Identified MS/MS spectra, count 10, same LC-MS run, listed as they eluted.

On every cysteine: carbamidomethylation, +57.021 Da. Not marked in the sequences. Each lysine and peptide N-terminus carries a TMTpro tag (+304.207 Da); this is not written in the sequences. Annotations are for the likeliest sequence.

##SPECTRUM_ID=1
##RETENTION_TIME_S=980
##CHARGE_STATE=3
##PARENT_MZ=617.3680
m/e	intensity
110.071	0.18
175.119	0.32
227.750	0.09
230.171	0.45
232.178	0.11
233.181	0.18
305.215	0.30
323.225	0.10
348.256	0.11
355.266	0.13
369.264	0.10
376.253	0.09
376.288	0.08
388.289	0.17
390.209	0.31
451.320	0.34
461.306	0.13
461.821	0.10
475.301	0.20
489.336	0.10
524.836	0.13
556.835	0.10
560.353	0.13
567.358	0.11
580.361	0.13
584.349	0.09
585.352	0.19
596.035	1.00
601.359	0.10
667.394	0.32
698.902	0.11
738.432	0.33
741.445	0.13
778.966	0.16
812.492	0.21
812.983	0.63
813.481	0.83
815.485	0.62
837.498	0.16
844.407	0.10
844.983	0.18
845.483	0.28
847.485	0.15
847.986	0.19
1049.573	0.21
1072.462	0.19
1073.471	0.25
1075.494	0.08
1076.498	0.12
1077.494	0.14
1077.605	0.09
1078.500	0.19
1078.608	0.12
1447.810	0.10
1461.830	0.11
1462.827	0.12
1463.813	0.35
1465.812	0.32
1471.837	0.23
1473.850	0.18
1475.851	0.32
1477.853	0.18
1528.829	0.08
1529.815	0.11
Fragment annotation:
y1+ +K: 451.32
y2+ +E: 580.36
y3+ +S: 667.39
y4+ +A: 738.43
y5+ +V: 837.50
b1++ +K: 369.26
b4++ +M(ox)EV: 556.84
y7-CH4SO+: 1049.57
parent-CH4SO+++: 596.04
tag ion: 305.22
Sequences that fit:
* KM(ox)EVASEK 90%

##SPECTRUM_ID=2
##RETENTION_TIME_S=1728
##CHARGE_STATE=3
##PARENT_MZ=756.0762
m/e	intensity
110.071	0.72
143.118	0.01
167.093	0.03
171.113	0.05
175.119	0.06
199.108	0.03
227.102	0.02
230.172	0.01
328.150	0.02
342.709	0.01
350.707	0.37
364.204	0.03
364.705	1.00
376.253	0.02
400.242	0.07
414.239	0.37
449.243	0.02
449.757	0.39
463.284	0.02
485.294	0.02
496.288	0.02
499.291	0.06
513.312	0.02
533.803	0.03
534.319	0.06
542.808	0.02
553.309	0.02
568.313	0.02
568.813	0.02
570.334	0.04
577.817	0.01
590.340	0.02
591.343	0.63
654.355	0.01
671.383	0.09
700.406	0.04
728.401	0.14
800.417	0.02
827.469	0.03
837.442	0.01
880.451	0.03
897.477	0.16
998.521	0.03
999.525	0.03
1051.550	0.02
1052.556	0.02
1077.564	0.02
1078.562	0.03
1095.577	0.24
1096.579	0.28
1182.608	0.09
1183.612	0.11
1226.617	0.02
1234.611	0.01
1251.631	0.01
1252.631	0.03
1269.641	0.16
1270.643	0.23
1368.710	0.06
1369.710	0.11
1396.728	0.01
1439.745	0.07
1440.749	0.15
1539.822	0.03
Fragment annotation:
y1+ +R: 175.12
y4+ +PLQ: 513.31
y5+ +G: 570.33
y6+ +T: 671.38
y7+ +E: 800.42
y8+ +P: 897.48
y8++: 449.24
y9+ +T: 998.52
y10+ +P: 1095.58
y11+ +S: 1182.61
y12+ +S: 1269.64
y13+ +V: 1368.71
y14+ +A: 1439.75
b1+ +A: 376.25
b2+ +S: 463.28
b3+ +A: 534.32
b4+ +G: 591.34
b5+ +H: 728.40
b5++: 364.71
b6+ +V: 827.47
b6++: 414.24
b7++ +A: 449.76
b8++ +V: 499.29
b9++ +S: 542.81
y4-NH3+: 496.29
y5-NH3+: 553.31
y6-NH3+: 654.36
y8-NH3+: 880.45
y10-H2O+: 1077.56
y10-NH3+: 1078.56
y12-H2O+: 1251.63
b9-H2O++: 533.80
a5+: 700.41
internal VA-CO: 143.12
internal VA: 171.11
internal PT: 199.11
internal PE: 227.10
internal TPE: 328.15
H immonium: 110.07
y9+ M+1: 999.53
y10+ M+1: 1096.58
y11+ M+1: 1183.61
y12+ M+1: 1270.64
Sequences that fit:
* ASAGHVAVSSPTPETGPLQR 99%

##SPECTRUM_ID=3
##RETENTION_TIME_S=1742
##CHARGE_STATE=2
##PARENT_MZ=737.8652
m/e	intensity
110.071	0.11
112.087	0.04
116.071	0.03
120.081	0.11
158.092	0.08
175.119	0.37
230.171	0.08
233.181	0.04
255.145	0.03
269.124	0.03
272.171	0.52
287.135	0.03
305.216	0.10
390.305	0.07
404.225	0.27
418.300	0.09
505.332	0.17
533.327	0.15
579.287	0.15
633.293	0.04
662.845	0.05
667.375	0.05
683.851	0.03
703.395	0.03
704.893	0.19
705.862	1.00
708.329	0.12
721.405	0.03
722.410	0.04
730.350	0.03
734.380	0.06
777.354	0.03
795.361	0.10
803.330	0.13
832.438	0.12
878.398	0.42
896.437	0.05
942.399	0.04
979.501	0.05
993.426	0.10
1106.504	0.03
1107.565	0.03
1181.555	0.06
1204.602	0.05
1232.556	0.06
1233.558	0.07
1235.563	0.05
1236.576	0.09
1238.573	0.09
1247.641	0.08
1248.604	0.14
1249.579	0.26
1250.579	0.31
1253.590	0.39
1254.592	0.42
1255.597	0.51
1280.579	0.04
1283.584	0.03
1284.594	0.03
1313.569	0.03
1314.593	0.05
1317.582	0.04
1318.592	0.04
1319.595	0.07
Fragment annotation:
y1+ +R: 175.12
y4+ +FQE: 579.29
y5+ +E: 708.33
y6+ +S: 795.36
y7+ +M(ox): 942.40
b1+ +L: 418.30
b2+ +D: 533.33
b5+ +M(ox)SE: 896.44
y1-NH3+: 158.09
y2-NH3+: 287.14
y6-H2O+: 777.35
y7-CH4SO+: 878.40
y8-CH4SO+: 993.43
b4-CH4SO+: 703.40
b5-CH4SO+: 832.44
b6-CH4SO+: 979.50
b7-CH4SO+: 1107.57
b8-NH3+: 1283.58
a1+: 390.31
a2+: 505.33
parent-CH4SO++: 705.86
R-NH3 immonium: 112.09
F immonium: 120.08
tag ion: 305.22
b8-NH3+ M+1: 1284.59
Sequences that fit:
* LDM(ox)SEFQER 99%

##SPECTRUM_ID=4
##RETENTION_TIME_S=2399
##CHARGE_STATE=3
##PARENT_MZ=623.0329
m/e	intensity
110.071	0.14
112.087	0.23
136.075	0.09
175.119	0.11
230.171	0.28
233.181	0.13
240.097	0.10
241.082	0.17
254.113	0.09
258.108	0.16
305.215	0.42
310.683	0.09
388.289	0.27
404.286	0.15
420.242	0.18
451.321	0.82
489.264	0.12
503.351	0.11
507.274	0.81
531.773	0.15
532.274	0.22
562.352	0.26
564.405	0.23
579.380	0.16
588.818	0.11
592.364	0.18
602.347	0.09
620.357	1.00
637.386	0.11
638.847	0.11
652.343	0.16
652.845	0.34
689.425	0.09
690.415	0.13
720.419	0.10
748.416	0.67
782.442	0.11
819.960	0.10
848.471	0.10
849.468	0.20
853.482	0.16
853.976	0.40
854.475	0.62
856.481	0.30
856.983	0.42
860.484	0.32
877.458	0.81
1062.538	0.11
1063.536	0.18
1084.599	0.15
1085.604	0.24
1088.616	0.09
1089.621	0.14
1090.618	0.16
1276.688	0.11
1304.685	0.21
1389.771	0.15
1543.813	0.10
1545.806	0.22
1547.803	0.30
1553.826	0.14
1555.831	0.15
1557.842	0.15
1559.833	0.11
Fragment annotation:
y1+ +K: 451.32
y2+ +L: 564.41
b6+: 1062.54
b6++: 531.77
b8++ +LQ: 652.34
R-NH3 immonium: 112.09
tag ion: 305.22
Sequences that fit:
* ERDVEELQLK 85%
* something unlisted 15%

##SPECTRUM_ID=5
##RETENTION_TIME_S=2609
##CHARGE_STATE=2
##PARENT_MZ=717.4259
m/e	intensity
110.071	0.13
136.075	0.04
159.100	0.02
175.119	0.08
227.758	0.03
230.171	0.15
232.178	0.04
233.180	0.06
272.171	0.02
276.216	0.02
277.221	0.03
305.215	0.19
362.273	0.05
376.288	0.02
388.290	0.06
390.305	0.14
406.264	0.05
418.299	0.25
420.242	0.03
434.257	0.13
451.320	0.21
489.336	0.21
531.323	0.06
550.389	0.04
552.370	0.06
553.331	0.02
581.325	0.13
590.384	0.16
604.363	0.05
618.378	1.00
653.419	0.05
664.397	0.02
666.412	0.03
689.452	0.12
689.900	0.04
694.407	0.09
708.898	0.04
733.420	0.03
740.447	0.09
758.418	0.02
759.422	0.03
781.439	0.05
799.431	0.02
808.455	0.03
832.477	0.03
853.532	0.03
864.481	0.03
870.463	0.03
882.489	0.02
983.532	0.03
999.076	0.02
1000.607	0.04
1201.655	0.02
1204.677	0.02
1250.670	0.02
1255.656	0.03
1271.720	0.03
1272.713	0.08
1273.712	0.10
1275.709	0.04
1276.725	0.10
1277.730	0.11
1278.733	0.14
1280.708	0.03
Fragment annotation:
y1+ +K: 451.32
y2+ +T: 552.37
y3+ +T: 653.42
y4+ +S: 740.45
y5+ +L: 853.53
y6+ +F: 1000.61
b1+ +E: 434.26
b2+ +F: 581.33
b3+ +L: 694.41
b4+ +S: 781.44
b5+ +T: 882.49
b6+ +T: 983.53
b5-H2O+: 864.48
a1+: 406.26
a2+: 553.33
a3+: 666.41
tag ion: 305.22
Sequences that fit:
* EFLSTTK 99%

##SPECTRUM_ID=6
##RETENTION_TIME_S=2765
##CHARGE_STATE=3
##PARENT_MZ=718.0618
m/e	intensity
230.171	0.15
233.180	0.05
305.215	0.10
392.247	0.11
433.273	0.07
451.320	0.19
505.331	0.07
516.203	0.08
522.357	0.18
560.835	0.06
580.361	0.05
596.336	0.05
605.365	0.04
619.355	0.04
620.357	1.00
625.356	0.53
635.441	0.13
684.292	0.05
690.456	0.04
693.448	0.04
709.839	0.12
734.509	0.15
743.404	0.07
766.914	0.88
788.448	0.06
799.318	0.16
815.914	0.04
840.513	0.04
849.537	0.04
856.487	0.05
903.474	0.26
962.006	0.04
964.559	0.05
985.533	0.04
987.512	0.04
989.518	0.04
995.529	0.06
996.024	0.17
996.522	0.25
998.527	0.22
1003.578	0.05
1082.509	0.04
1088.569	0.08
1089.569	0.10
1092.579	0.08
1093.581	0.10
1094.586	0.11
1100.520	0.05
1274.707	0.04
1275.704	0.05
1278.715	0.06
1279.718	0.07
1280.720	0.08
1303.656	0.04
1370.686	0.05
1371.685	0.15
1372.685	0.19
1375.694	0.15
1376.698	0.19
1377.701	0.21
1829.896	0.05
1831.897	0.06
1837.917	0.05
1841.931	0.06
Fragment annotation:
y1+ +K: 451.32
y2+ +A: 522.36
y3+ +L: 635.44
y4+ +V: 734.51
y5+ +D: 849.54
y6+ +D: 964.56
y7++ +R: 560.84
y8++ +E: 625.36
y11++ +PAD: 766.91
b1+ +S: 392.25
b2+ +L: 505.33
b3+ +D: 620.36
b5+ +PA: 788.45
b6+ +D: 903.47
b9+ +ERD: 1303.66
b10++ +D: 709.84
b12++ +VL: 815.91
internal DERD: 516.20
internal PADERD: 684.29
tag ion: 305.22
Sequences that fit:
* SLDPADERDDVLAK 99%

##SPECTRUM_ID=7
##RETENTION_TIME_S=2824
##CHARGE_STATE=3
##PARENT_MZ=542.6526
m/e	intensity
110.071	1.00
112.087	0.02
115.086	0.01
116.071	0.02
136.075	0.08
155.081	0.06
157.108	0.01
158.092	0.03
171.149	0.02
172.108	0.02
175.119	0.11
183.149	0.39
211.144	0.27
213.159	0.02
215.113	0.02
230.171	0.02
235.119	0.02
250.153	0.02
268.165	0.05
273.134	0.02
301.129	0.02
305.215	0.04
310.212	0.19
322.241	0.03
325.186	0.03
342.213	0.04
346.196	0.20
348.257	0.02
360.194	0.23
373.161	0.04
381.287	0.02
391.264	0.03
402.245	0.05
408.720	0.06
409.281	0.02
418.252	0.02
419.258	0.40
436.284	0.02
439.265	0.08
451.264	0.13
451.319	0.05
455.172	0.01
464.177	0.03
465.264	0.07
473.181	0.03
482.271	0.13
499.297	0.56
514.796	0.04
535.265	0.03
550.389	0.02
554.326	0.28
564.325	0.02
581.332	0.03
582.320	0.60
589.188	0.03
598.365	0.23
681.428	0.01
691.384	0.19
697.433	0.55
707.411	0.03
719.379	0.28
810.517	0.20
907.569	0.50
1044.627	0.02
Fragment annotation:
y1+ +R: 175.12
y4+ +GLG: 402.25
y5+ +P: 499.30
y5++: 250.15
y6+ +V: 598.37
y7+ +V: 697.43
y8+ +I: 810.52
y9+ +P: 907.57
y10+ +H: 1044.63
b1+ +N: 419.26
b2+ +Y: 582.32
b3+ +H: 719.38
b3++: 360.19
b4++ +P: 408.72
b5++ +I: 465.26
b6++ +V: 514.80
b7++ +V: 564.33
y1-H2O+: 157.11
y1-NH3+: 158.09
y2-NH3+: 215.11
y5-NH3+: 482.27
a1+: 391.26
a2+: 554.33
a3+: 691.38
internal PG: 155.08
internal PI-CO: 183.15
internal PI: 211.14
internal IV: 213.16
internal HP: 235.12
internal PGL: 268.17
internal YH-CO: 273.13
internal YH: 301.13
internal PIV: 310.21
internal PGLG: 325.19
internal PIVV: 409.28
H immonium: 110.07
R-NH3 immonium: 112.09
Y immonium: 136.08
tag ion: 305.22
Sequences that fit:
* NYHPIVVPGLGR 99%

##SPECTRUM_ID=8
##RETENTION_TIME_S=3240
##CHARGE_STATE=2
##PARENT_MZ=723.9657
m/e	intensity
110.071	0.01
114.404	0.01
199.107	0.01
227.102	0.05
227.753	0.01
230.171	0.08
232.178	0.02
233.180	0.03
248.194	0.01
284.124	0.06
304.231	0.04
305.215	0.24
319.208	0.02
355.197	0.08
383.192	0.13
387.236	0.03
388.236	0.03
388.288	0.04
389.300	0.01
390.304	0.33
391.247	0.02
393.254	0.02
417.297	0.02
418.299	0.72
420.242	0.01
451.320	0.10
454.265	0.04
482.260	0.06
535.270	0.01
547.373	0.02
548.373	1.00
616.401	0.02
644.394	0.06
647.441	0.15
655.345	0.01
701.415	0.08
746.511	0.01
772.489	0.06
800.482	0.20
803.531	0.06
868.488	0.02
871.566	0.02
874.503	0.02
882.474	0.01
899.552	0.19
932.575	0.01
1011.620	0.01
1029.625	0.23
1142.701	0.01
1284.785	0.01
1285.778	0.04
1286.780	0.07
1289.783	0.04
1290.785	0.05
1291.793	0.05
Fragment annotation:
y1+ +K: 451.32
y2+ +P: 548.37
y3+ +V: 647.44
y4+ +V: 746.51
y5+ +G: 803.53
y6+ +E: 932.58
y7+ +P: 1029.63
b1+ +L: 418.30
b3+ +PE: 644.39
b4+ +G: 701.42
b5+ +V: 800.48
b6+ +V: 899.55
y7-H2O+: 1011.62
a1+: 390.30
a3+: 616.40
a5+: 772.49
internal PE-CO: 199.11
internal PE: 227.10
internal PEG: 284.12
internal PEGV: 383.19
internal PEGVV: 482.26
tag ion: 305.22
Sequences that fit:
* LPEGVVPK 99%

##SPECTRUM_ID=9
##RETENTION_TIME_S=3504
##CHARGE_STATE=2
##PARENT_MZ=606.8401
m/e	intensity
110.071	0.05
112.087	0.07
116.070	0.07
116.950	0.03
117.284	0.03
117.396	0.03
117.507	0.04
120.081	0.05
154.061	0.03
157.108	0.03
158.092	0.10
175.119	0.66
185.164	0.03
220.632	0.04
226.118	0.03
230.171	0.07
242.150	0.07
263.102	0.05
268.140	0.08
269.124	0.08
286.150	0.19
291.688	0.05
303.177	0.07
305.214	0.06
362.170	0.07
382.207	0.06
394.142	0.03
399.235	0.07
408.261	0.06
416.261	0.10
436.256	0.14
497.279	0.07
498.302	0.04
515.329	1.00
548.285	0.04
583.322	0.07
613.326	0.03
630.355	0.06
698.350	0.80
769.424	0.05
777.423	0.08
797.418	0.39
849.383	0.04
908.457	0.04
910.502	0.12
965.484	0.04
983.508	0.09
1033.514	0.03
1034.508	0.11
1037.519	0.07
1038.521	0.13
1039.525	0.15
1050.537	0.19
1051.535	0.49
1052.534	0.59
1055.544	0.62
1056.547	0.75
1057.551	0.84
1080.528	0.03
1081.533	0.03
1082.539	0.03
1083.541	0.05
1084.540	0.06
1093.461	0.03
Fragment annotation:
y1+ +R: 175.12
y2+ +Q: 303.18
y3+ +L: 416.26
y4+ +V: 515.33
y5+ +D: 630.36
y6+ +F: 777.42
b1+ +M: 436.26
b2+ +F: 583.32
b3+ +D: 698.35
b4+ +V: 797.42
b5+ +L: 910.50
y1-H2O+: 157.11
y1-NH3+: 158.09
y2-NH3+: 286.15
y3-NH3+: 399.24
y4-NH3+: 498.30
y5-NH3+: 613.33
a1+: 408.26
a4+: 769.42
internal LQ: 242.15
internal FD: 263.10
internal FDV: 362.17
R-NH3 immonium: 112.09
F immonium: 120.08
tag ion: 305.21
Sequences that fit:
* MFDVLQR 99%

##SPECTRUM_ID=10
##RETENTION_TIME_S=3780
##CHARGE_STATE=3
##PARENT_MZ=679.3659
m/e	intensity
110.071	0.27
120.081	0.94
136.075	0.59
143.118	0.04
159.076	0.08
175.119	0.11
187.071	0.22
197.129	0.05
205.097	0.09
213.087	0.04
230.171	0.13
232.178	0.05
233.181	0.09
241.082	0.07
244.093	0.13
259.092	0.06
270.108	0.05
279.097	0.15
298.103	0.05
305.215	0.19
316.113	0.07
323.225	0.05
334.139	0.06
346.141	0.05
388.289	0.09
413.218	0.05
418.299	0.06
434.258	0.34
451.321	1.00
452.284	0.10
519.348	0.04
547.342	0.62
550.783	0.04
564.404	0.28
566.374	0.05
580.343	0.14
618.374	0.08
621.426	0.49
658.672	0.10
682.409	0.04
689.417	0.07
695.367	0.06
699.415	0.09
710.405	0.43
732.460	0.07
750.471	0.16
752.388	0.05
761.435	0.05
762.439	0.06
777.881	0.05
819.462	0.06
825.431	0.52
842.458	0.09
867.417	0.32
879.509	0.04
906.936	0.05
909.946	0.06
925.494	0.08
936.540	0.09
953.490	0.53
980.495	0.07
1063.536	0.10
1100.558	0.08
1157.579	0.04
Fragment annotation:
y1+ +K: 451.32
y2+ +L: 564.40
y3+ +G: 621.43
y4+ +E: 750.47
y5+ +E: 879.51
y6+ +G: 936.54
b1+ +E: 434.26
b2+ +I: 547.34
b3+ +Y: 710.41
b4+ +D: 825.43
b5+ +Q: 953.49
b6+ +F: 1100.56
b7+ +G: 1157.58
y4-H2O+: 732.46
a2+: 519.35
a3+: 682.41
a5+: 925.49
internal GE-CO: 159.08
internal GE: 187.07
internal FG: 205.10
internal EE-H2O: 241.08
internal DQ: 244.09
internal EE: 259.09
internal YD: 279.10
internal GEE-H2O: 298.10
internal GEE: 316.11
internal FGE: 334.14
F immonium: 120.08
Y immonium: 136.08
tag ion: 305.22
Sequences that fit:
* EIYDQFGEEGLK 99%

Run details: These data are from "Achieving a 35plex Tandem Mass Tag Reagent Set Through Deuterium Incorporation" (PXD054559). Sample organism: Homo sapiens. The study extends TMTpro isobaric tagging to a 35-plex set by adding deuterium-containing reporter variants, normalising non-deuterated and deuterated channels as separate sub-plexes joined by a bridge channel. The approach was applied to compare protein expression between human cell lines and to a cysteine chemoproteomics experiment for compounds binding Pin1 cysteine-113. The sample: material: cells. Digestion was done with trypsin. Fragmentation was done with HCD.